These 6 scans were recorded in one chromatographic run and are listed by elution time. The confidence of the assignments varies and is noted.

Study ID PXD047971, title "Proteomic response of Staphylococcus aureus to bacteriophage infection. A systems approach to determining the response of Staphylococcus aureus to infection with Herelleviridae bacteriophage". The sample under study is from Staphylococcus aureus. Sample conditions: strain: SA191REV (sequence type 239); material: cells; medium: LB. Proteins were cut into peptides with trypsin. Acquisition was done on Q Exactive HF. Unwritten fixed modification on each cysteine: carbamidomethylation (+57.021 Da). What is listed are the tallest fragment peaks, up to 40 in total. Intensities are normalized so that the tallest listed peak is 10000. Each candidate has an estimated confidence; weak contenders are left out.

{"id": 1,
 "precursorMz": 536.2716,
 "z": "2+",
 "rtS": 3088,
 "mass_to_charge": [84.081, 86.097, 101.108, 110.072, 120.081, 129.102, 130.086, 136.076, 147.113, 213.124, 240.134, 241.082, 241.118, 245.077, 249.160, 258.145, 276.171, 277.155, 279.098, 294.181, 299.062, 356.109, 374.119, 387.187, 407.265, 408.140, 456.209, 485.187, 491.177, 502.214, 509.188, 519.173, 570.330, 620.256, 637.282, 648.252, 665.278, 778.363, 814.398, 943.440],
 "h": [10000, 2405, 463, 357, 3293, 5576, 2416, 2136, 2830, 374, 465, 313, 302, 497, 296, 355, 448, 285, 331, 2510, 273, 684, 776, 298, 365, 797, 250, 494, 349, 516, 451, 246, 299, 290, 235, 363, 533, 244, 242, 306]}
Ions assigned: 147.113: y_1+; 294.181: y_2+; 407.265: y_3+; 570.330: y_4+; 814.398: y_6+; 943.440: y_7+; 258.145: b_2+; 387.187: b_3+; 502.214: b_4+; 665.278: b_5+; 778.363: b_6+; 129.102: y_1-H2O+; 130.086: y_1-NH3+; 276.171: y_2-H2O+; 277.155: y_2-NH3+; 240.134: b_2-H2O+; 241.118: b_2-NH3+; 485.187: b_4-NH3+; 648.252: b_5-NH3+; 101.108: a_1+; 637.282: a_5+; 245.077: int. ED; 279.098: int. DY; 356.109: int. EED-H2O; 374.119: int. EED; 408.140: int. EDY; 84.081: imm. K-NH3; 86.097: imm. L/I; 120.081: imm. F; 136.076: imm. Y
Assignment: KEEDYIFK (confidence 0.99)
Theoretical neutral mass: 1070.5284 Da; Precursor error: +0.2 ppm

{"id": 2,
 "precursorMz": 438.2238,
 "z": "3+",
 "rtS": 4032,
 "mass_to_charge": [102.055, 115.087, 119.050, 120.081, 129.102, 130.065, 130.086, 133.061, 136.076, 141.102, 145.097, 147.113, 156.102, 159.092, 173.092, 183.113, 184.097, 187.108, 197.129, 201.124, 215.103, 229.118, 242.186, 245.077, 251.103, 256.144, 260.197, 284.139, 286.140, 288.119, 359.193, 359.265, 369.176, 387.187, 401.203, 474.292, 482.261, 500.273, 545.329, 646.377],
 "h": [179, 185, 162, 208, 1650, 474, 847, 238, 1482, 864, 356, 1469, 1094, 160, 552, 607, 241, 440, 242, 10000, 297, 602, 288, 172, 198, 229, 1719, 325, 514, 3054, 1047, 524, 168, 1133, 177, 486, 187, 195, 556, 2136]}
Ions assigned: 147.113: y_1+; 260.197: y_2+; 129.102: y_1-H2O+; 130.086: y_1-NH3+; 242.186: y_2-H2O+; 102.055: imm. E; 136.076: imm. Y; 159.092: imm. W
Assignment: YKPWAEDYLK (confidence 0.60); something else (confidence 0.40)

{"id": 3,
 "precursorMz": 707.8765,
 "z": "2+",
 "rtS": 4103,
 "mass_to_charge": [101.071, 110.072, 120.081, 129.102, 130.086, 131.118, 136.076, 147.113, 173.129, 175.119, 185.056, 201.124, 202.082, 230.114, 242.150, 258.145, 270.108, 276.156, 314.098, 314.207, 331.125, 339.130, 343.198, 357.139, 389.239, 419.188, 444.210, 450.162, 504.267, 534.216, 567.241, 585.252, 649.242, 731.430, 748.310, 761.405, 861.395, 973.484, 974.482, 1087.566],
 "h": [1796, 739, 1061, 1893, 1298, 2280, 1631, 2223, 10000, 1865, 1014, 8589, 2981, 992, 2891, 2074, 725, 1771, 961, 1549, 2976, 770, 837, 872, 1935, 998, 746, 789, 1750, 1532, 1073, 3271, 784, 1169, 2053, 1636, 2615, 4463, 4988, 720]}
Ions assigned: 147.113: y_1+; 276.156: y_2+; 389.239: y_3+; 731.430: y_6+; 129.102: y_1-H2O+; 130.086: y_1-NH3+; 258.145: y_2-H2O+; 101.071: imm. Q
Assignment: VDNQNLTQIIEK (confidence 0.90)
Theoretical neutral mass: 1413.7464 Da; Precursor error: -5.6 ppm

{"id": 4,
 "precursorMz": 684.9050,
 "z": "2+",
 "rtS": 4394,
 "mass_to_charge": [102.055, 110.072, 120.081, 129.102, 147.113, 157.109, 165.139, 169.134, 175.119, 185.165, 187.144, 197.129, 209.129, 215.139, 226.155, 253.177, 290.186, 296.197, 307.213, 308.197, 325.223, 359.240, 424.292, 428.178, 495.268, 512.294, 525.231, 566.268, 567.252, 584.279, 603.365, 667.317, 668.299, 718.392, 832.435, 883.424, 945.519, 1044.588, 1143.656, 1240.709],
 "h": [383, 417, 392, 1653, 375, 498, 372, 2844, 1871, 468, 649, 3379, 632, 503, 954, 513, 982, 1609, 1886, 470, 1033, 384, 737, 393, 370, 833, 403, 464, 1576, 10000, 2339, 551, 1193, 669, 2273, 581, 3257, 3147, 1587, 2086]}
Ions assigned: 175.119: y_1+; 359.240: y_3+; 603.365: y_5+; 718.392: y_6+; 832.435: y_7+; 945.519: y_8+; 1044.588: y_9+; 1143.656: y_10+; 1240.709: y_11+; 226.155: b_2+; 325.223: b_3+; 424.292: b_4+; 157.109: y_1-H2O+; 209.129: b_2-NH3+; 307.213: b_3-H2O+; 308.197: b_3-NH3+; 169.134: int. PV-CO; 197.129: int. PV; 296.197: int. PVV
Assignment: KPVVINDMIAIR (confidence 0.99)
Theoretical neutral mass: 1367.7959 Da; Precursor error: -0.3 ppm

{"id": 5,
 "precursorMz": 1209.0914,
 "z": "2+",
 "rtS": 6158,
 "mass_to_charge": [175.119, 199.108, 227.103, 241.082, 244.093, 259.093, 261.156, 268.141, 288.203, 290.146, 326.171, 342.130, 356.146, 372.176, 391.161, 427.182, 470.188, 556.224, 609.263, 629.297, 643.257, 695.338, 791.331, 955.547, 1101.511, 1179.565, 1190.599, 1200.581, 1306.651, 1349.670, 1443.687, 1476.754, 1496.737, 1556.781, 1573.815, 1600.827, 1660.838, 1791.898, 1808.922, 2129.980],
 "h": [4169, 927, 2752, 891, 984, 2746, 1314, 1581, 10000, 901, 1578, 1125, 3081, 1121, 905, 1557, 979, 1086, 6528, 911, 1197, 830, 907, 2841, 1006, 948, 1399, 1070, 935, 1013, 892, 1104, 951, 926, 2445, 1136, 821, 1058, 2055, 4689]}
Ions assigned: 955.547: y_8+; 1443.687: y_12+; 1556.781: y_13+; 259.093: b_2+; 372.176: b_3+; 241.082: b_2-H2O+; 1200.581: p-NH3++
Assignment: EEIVNEFIDEEDPENELLIK (confidence 0.80); LSPEEAESPGITMEITEELVNK as its M+1 isotope (confidence 0.05)

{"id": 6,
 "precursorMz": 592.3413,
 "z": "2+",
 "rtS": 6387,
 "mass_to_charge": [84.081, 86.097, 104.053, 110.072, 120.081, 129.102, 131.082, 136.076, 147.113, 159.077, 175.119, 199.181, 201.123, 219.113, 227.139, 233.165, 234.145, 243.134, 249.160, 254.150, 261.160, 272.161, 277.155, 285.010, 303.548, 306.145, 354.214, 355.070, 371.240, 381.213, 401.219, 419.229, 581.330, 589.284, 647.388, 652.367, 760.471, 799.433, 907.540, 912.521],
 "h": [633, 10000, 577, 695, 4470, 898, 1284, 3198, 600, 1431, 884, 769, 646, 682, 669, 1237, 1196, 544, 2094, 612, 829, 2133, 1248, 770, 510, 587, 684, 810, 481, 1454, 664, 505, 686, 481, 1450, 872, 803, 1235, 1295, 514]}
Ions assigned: 147.113: y_1+; 234.145: y_2+; 381.213: y_3+; 581.330: y_5+; 652.367: y_6+; 799.433: y_7+; 912.521: y_8+; 159.077: b_2+; 272.161: b_3+; 129.102: y_1-H2O+; 254.150: b_3-H2O+; 131.082: a_2+; 201.123: int. SL; 219.113: int. FA; 233.165: int. LF-CO; 261.160: int. LF; 306.145: int. FAS; 419.229: int. LFAS; 84.081: imm. K-NH3; 86.097: imm. L/I; 120.081: imm. F
Assignment: SAILFASLFSK (confidence 0.99)
Theoretical neutral mass: 1182.6649 Da; Precursor error: +2.7 ppm